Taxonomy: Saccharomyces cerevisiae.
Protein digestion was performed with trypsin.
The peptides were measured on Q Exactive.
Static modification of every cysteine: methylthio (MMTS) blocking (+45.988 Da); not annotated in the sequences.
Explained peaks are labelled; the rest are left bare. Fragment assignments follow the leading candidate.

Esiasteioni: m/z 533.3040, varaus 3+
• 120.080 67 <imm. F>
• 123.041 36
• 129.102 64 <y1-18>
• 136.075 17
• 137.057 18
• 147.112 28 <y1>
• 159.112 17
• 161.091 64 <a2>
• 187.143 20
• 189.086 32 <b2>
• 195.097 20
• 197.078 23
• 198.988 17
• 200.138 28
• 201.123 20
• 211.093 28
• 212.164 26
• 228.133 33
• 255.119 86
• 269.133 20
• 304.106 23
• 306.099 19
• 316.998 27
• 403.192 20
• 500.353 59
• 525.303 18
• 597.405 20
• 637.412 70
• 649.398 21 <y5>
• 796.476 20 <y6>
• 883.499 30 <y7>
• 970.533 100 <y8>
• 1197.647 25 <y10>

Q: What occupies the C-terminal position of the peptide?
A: Residue: lysine (K).

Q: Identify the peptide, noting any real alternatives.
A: TSVLNLSSFFNLKK
Assignment confidence: near certain

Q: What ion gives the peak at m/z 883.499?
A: That peak, m/z 883.499, is y7: the last 7 residues (SFFNLKK), charge 1+.

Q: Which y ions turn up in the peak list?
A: y1, y5, y6, y7, y8 and y10.